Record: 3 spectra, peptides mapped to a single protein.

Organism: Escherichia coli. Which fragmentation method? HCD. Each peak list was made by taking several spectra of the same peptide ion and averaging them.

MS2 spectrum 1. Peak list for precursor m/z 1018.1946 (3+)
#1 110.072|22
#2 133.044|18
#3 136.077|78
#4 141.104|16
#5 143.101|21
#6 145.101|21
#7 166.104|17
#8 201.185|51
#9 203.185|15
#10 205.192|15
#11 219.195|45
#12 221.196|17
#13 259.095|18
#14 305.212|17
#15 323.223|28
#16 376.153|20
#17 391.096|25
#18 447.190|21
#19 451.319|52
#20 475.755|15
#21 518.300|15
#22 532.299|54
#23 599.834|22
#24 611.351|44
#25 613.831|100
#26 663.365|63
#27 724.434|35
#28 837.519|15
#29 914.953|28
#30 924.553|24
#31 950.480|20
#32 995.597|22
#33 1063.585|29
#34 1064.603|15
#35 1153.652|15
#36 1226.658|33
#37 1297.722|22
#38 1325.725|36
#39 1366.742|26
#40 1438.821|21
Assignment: (itraq8)-REWSSLYVIC(cam)DDASAASLLC(cam)K(itraq8)
Est. probability: 99%
Peak labels: 451.319 is y1; 611.351 is y2; 724.434 is y3; 837.519 is y4; 924.553 is y5; 995.597 is y6; 1153.652 is y8; 475.755 is b5++; 1063.585 is b6; 532.299 is b6++; 1226.658 is b7; 613.831 is b7++; 1325.725 is b8; 663.365 is b8++; 1438.821 is b9; 914.953 is b12++; 1297.722 is a8; 391.096 is internal C(cam)DD; 133.044 is Imm-C(cam); 136.077 is Imm-Y; 305.212 is tag ion; 1064.603 is b6 isotope

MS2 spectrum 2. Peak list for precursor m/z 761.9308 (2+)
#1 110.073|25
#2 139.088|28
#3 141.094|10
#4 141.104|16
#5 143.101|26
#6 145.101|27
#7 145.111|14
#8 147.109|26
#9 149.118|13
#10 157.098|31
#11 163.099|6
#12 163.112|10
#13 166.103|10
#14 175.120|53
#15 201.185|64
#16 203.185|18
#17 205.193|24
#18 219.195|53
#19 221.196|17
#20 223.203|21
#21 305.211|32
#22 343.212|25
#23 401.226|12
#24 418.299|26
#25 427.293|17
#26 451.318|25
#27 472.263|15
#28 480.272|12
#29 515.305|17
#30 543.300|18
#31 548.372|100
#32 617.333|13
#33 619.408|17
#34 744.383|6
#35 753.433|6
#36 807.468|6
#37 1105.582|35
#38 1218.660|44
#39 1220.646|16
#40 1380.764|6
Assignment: (itraq8)-LGFNAVHHPAR
Est. probability: 99%
Peak labels: 175.120 is y1; 343.212 is y3; 480.272 is y4; 617.333 is y5; 1105.582 is y10; 418.299 is b1; 807.468 is b5; 753.433 is parent-NH3++; 110.073 is Imm-H; 305.211 is tag ion

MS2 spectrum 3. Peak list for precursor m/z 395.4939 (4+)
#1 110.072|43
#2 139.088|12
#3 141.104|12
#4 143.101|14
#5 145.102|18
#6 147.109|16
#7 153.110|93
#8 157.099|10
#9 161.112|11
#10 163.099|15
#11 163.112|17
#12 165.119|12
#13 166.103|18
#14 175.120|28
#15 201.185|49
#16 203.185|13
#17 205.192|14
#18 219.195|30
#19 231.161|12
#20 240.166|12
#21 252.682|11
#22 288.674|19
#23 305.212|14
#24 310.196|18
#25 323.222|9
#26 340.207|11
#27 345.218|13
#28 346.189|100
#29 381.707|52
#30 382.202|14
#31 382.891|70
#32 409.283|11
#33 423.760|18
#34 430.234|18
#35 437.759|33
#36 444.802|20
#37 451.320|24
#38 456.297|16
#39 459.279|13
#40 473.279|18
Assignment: (itraq8)-RDDAPLRK(itraq8)
Est. probability: 99%
Peak labels: 451.320 is y1; 409.283 is y4++; 444.802 is y5++; 231.161 is b1++; 288.674 is b2++; 346.189 is b3++; 381.707 is b4++; 430.234 is b5++; 305.212 is tag ion

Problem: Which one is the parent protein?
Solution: Erythronate-4-phosphate dehydrogenase (pdxB, P05459).

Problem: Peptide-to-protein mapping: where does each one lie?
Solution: RDDAPLRK (321-328), REWSSLYVICDDASAASLLCK (347-367), LGFNAVHHPAR (368-378).

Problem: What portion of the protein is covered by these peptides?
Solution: That is 40 of 378 residues, so 11%.